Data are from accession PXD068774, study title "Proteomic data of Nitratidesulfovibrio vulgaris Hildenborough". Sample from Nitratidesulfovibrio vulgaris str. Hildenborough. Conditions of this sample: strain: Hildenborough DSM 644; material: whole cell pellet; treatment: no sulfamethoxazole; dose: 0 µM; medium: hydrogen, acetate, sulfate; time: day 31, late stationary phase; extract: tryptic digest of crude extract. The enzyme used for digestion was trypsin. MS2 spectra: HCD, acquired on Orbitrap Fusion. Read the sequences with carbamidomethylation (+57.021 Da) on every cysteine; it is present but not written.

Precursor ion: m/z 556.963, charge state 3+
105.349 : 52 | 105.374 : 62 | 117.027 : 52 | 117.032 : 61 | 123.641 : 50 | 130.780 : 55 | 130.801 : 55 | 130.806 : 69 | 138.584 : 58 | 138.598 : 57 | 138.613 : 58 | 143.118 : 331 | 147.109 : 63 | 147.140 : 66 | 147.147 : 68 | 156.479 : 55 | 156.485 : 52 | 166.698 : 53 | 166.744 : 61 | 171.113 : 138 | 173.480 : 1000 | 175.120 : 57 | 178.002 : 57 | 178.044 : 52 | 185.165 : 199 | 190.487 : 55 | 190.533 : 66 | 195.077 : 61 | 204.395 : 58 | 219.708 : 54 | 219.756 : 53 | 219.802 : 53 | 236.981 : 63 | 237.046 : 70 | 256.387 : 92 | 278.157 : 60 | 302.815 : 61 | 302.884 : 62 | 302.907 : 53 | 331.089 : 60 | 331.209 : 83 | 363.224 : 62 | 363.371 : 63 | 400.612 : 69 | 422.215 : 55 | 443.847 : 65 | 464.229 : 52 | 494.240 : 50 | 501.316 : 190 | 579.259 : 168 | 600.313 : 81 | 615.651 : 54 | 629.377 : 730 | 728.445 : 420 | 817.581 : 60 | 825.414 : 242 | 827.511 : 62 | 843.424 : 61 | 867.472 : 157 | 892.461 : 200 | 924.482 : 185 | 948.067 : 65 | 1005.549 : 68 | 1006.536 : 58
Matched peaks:
y1 175.120
y4 464.229
y5 579.259
y8 892.461
y9 1005.549
b2 171.113
a2 143.118
Rank 1: AVVEQHLSLLDMSAR (fairly confident, 90%)
Mods: none; Molecular formula: C71H121N21O23S; Calculated monoisotopic mass: 1667.8665 Da; Intensity explained: 14%; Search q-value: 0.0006; Taxon: Nitratidesulfovibrio vulgaris; Residues whose order the peaks leave open: A1-V2, V3-H6, S8-L10, M12-A14
Probable co-eluting peptide: LGGNSLAETVVAGGIVGR [z=3] - y3 331.209, y5 501.316, y7 629.377, y8 728.445, y9 827.511, b9 843.424